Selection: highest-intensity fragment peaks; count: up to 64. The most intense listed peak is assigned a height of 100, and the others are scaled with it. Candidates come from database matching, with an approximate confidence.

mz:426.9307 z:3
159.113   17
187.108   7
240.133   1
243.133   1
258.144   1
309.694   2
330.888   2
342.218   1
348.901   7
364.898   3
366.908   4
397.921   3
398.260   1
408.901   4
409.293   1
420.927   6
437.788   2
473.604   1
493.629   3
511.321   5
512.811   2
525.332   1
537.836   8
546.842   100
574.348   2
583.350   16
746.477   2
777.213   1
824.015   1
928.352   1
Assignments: 309.694 y(5)^2, 746.477 y(6), 437.788 y(7)^2, 511.321 y(8)^2, 546.842 y(9)^2, 364.898 y(9)^3, 397.921 y(10)^3, 187.108 b(2), 258.144 b(3), 574.348 b(10)^2, 243.133 y(2)-H2O, 537.836 y(9)-H2O^2, 240.133 b(3)-H2O, 159.113 a(2), 420.927 prec-H2O^3
Leading candidate: SVAFKKTKKEI
Confidence: high
Modified residues: none
Error: -0.4 ppm
Share of listed intensity explained: 78%
From protein: Histone H1.0 (H1-0, P07305)
Organism: Homo sapiens

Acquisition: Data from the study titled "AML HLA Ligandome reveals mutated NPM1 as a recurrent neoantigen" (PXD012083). The analysed material came from Homo sapiens. Sample details: material: peripheral blood mononuclear cells; clinical group: acute myeloid leukemia; extract: HLA-bound peptides (immunoprecipitation). The workflow contained no protease digestion step. The spectra were recorded with CID fragmentation.